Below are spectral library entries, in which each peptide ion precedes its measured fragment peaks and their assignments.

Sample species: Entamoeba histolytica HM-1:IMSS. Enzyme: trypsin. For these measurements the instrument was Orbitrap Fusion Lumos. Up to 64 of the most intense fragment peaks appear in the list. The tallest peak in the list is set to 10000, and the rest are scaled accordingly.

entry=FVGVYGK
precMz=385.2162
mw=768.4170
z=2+
m/z (Th) & Intensity & assignment \\
84.044 & 432 &  \\
84.081 & 1934 & imm(K-NH3) \\
86.096 & 3804 &  \\
87.055 & 179 &  \\
101.071 & 807 &  \\
102.055 & 215 &  \\
110.071 & 235 &  \\
114.102 & 203 &  \\
120.081 & 10000 & imm(F) \\
129.102 & 2285 & y1-H2O \\
130.086 & 1202 & y1-NH3 \\
136.076 & 1591 & imm(Y) \\
141.102 & 325 &  \\
143.118 & 1135 &  \\
147.113 & 2096 & y1 \\
159.092 & 338 &  \\
169.097 & 213 &  \\
171.113 & 303 &  \\
173.128 & 455 &  \\
175.087 & 470 &  \\
175.119 & 501 &  \\
183.113 & 341 &  \\
186.124 & 524 & y2-H2O \\
201.123 & 197 &  \\
204.134 & 2094 & y2 \\
219.149 & 4109 & a2 \\
221.144 & 346 &  \\
225.043 & 415 &  \\
239.095 & 187 &  \\
239.114 & 419 &  \\
244.213 & 1736 &  \\
247.144 & 384 & b2 \\
256.166 & 269 & int. VGV \\
258.156 & 439 &  \\
260.197 & 294 &  \\
262.086 & 193 &  \\
285.156 & 192 &  \\
288.203 & 193 &  \\
292.182 & 204 &  \\
300.203 & 525 &  \\
306.161 & 258 &  \\
320.160 & 171 & int. GVY \\
322.154 & 249 &  \\
331.234 & 182 &  \\
341.218 & 226 &  \\
367.197 & 2676 & y3 \\
373.184 & 581 &  \\
374.240 & 253 &  \\
377.182 & 195 & int. GVYG \\
387.271 & 318 &  \\
390.180 & 187 &  \\
392.196 & 649 &  \\
396.226 & 381 &  \\
433.223 & 250 &  \\
437.180 & 316 &  \\
473.307 & 191 &  \\
523.287 & 3354 & y5 \\
559.261 & 534 &  \\
584.339 & 305 &  \\
601.366 & 185 &  \\
622.355 & 870 & y6 \\
623.260 & 235 &  \\
645.338 & 179 &  \\
673.423 & 244 &  \\
END
Match probability: 0.99

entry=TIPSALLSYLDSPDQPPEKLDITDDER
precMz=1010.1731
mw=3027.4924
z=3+
m/z (Th) & Intensity & assignment \\
215.139 & 2432 & b2 \\
227.102 & 888 & int. PE \\
238.118 & 4849 & int. PSA-H2O \\
244.213 & 4082 &  \\
256.129 & 7876 & int. PSA \\
300.203 & 2283 &  \\
304.162 & 8047 & y2 \\
341.146 & 1625 & int. PDQ \\
341.218 & 4529 &  \\
362.222 & 916 &  \\
369.213 & 8931 & int. IPSA \\
419.189 & 1915 & y3 \\
452.251 & 1901 & b5-H2O \\
454.303 & 2617 &  \\
456.245 & 966 &  \\
464.288 & 884 &  \\
482.297 & 3530 & int. PSALL \\
551.317 & 1331 &  \\
565.335 & 1573 & b6-H2O \\
569.330 & 1399 & int. PSALLS \\
601.296 & 1110 &  \\
635.262 & 1926 & y5 \\
645.330 & 958 &  \\
703.381 & 1072 &  \\
704.388 & 1130 &  \\
714.353 & 7319 & y12++ \\
732.389 & 1014 &  \\
748.347 & 3218 & y6 \\
769.378 & 1718 & y13-H2O++ \\
769.873 & 3552 & y13-NH3++ \\
778.391 & 1481 &  \\
845.477 & 886 &  \\
859.460 & 831 &  \\
863.371 & 2389 & y7 \\
884.422 & 3972 & y15++ \\
927.939 & 5288 & y16++ \\
938.790 & 958 & y25+++ \\
939.129 & 2190 & y25+++ iso1 \\
960.504 & 1255 &  \\
973.508 & 1104 &  \\
976.451 & 2159 & y8 \\
985.453 & 2983 & y17++ \\
1041.994 & 2932 & y18++ \\
1047.545 & 1079 &  \\
1102.553 & 1322 &  \\
1104.547 & 867 & y9 \\
1123.523 & 3796 & y19++ \\
1167.041 & 6694 & y20++ \\
1215.632 & 1237 &  \\
1223.583 & 3828 & y21++ \\
1280.130 & 1649 & y22++ \\
1315.635 & 1146 & y23++ \\
1330.647 & 3701 & y11 \\
1332.671 & 880 &  \\
1359.159 & 852 & y24++ \\
1375.672 & 1015 &  \\
1407.693 & 2194 & y25++ \\
1408.187 & 4465 & y25++ iso1 \\
1427.701 & 10000 & y12 \\
1462.697 & 2264 &  \\
1538.739 & 1343 & y13-NH3 \\
1555.754 & 1998 & y13 \\
1767.831 & 1851 & y15 \\
1854.873 & 1350 & y16 \\
END
Match probability: 0.99

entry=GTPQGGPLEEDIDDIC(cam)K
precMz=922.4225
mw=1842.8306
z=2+
m/z (Th) & Intensity & assignment \\
157.134 & 1139 &  \\
175.119 & 687 &  \\
183.149 & 522 &  \\
186.087 & 525 & int. QG \\
198.124 & 1863 & int. PQ-CO \\
210.124 & 502 &  \\
226.119 & 7842 & int. PQ \\
238.119 & 936 & b3-H2O \\
244.213 & 3662 &  \\
283.140 & 1866 & int. PQG \\
289.133 & 548 & y2-H2O \\
300.203 & 2017 &  \\
307.143 & 5571 & y2 \\
323.135 & 539 &  \\
325.188 & 600 & int. GGPL \\
340.162 & 1622 & int. PQGG \\
353.076 & 1884 &  \\
408.225 & 488 &  \\
420.227 & 1954 & y3 \\
421.139 & 1879 &  \\
423.199 & 515 & b5-H2O \\
438.165 & 2654 &  \\
440.251 & 471 &  \\
466.161 & 2542 &  \\
480.220 & 1097 & b6-H2O \\
535.255 & 1730 & y4 \\
550.299 & 668 & int. PQGGPL \\
579.246 & 654 &  \\
584.255 & 508 & int. PLEED \\
586.356 & 2354 &  \\
650.281 & 2573 & y5 \\
673.812 & 649 & y11++ \\
679.342 & 724 &  \\
690.362 & 649 & b8-H2O \\
733.424 & 823 &  \\
763.364 & 2177 & y6 \\
785.855 & 612 & y14-H2O++ \\
825.867 & 911 &  \\
834.383 & 522 & y15-H2O++ \\
834.875 & 1829 & y15-NH3++ \\
843.387 & 10000 & y15++ \\
845.473 & 539 &  \\
878.387 & 1903 & y7 \\
913.413 & 651 & precursor-H2O++ \\
927.396 & 623 &  \\
934.467 & 473 &  \\
989.422 & 513 & y8-H2O \\
1007.430 & 2869 & y8 \\
1041.442 & 664 &  \\
1080.572 & 5747 &  \\
1118.471 & 550 & y9-H2O \\
1136.472 & 2323 & y9 \\
1151.518 & 831 &  \\
1195.603 & 1339 &  \\
1249.547 & 920 &  \\
1266.626 & 1665 &  \\
1267.554 & 656 &  \\
1346.613 & 4746 & y11 \\
1379.728 & 1229 &  \\
1403.635 & 3076 & y12 \\
1442.640 & 479 & y13-H2O \\
1460.657 & 8540 & y13 \\
1571.694 & 1360 & y14-NH3 \\
1588.716 & 512 & y14 \\
END
Match probability: 0.99

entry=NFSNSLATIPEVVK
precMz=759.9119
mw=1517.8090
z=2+
m/z (Th) & Intensity & assignment \\
159.092 & 977 &  \\
169.097 & 1219 &  \\
173.128 & 703 &  \\
175.086 & 780 &  \\
175.119 & 1024 &  \\
182.081 & 1043 &  \\
191.118 & 856 &  \\
202.082 & 965 & int. SN \\
212.103 & 1035 &  \\
217.097 & 1202 &  \\
219.113 & 831 &  \\
226.083 & 916 &  \\
226.119 & 889 &  \\
227.103 & 984 & int. PE \\
234.124 & 6997 & a2 \\
243.109 & 844 &  \\
243.146 & 1077 &  \\
244.213 & 3096 &  \\
245.092 & 1149 & b2-NH3 \\
246.182 & 1073 & y2 \\
256.144 & 1985 &  \\
262.119 & 3225 & b2 \\
283.140 & 1075 &  \\
284.140 & 2908 &  \\
289.115 & 692 & int. SNS \\
290.150 & 1207 &  \\
300.203 & 2266 &  \\
326.171 & 2382 & int. PEV \\
331.140 & 933 & b3-H2O \\
345.249 & 755 & y3 \\
349.151 & 1026 & b3 \\
425.240 & 1121 & int. PEVV \\
464.214 & 2489 &  \\
527.228 & 880 &  \\
551.787 & 1138 &  \\
571.345 & 10000 & y5 \\
592.310 & 951 &  \\
602.804 & 1338 &  \\
639.363 & 1087 &  \\
640.311 & 711 &  \\
675.339 & 712 &  \\
684.429 & 1372 & y6 \\
706.351 & 1550 &  \\
751.342 & 638 &  \\
785.475 & 2554 & y7 \\
801.425 & 1427 &  \\
819.435 & 1550 &  \\
856.513 & 4890 & y8 \\
866.369 & 754 &  \\
884.383 & 1376 &  \\
901.410 & 879 &  \\
948.440 & 984 &  \\
969.600 & 1328 & y9 \\
994.426 & 705 &  \\
1005.511 & 1049 &  \\
1012.440 & 2527 &  \\
1056.629 & 1343 & y10 \\
1102.570 & 1359 &  \\
1107.550 & 894 &  \\
1116.603 & 871 &  \\
1170.677 & 978 & y11 \\
1175.499 & 1375 &  \\
1240.685 & 634 & y12-NH3 \\
1257.702 & 2021 & y12 \\
END
Match probability: 0.99